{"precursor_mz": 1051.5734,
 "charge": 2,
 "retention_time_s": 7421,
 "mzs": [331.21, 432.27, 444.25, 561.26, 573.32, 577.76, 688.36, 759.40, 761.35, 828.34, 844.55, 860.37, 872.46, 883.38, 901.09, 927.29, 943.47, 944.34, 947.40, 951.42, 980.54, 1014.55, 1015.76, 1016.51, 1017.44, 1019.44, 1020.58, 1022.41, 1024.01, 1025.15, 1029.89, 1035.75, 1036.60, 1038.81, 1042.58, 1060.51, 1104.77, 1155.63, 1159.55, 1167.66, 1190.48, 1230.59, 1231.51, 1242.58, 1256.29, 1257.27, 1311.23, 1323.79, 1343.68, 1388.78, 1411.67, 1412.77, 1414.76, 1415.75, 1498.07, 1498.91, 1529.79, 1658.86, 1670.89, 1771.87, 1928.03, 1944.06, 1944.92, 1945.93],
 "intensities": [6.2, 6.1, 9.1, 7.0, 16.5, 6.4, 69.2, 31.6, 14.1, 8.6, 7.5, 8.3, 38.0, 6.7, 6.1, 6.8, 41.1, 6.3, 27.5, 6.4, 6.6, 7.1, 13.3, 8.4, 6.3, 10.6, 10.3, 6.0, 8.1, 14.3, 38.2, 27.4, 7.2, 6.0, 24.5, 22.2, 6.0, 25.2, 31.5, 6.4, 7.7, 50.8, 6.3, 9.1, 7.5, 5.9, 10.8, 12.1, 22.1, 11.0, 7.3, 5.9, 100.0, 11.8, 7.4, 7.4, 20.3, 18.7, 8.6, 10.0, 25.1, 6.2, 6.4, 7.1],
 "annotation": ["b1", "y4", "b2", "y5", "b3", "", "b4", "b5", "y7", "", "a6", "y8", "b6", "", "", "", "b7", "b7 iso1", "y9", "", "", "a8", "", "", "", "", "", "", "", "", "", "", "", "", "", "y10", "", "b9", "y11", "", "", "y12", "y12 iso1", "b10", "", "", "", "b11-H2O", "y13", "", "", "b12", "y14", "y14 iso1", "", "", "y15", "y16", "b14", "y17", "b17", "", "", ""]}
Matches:
- (+229.16)-TIEDAIAVLSVAEEAADR, 0.99
Molecular formula: C87[13C]4H153N22[15N]O33 | Mass error: +10.3 ppm | Source protein: Coiled-coil domain-containing protein 124 (CCDC124, Q96CT7) | Position in protein: 146-163 | Taxon: Homo sapiens | Order taken from the database: A15-D17

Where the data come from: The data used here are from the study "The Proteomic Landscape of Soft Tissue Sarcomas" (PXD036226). Sampled organism(s): Homo sapiens. Digestion was done with trypsin. The peptide ions were fragmented by CID; the mass spectrometer was Orbitrap Fusion Lumos. Fragment m/z values are accurate only to about 0.5.